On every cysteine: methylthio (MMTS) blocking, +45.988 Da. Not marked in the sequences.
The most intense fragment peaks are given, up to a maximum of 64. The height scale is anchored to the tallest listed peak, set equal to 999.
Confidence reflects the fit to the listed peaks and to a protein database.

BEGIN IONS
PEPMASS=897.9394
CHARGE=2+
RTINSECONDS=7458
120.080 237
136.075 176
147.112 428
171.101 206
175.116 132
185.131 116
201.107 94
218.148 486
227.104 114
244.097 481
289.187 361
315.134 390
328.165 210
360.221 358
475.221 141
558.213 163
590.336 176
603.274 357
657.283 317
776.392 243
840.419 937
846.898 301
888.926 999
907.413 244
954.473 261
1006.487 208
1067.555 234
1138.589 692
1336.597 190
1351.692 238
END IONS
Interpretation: DQAENVALINDMVAAAK plus a sodium ion in place of a proton (+21.982 Da), site not determined
Confidence: 0.90
Alternative assignments: none found
From protein: Lysozyme-1 (lys-1, G3C8W1) | Location: 132-148 | Protein's organism: Heligmosomoides polygyrus
Fragment assignments: 147.112 y1; 218.148 y2; 244.097 b2; 289.187 y3; 315.134 b3; 360.221 y4; 558.213 b5; 590.336 y6; 657.283 b6; 776.392 y15²⁺; 840.419 y16²⁺; 888.926 parent-H2O²⁺; 954.473 b9; 1067.555 y10; 1138.589 y11; 1336.597 b12; 1351.692 y13

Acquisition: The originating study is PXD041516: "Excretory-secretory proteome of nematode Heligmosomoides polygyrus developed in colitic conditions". Sample: Heligmosomoides polygyrus bakeri. For digestion, trypsin was used. The mass spectrometer used for acquisition was LTQ Orbitrap Elite.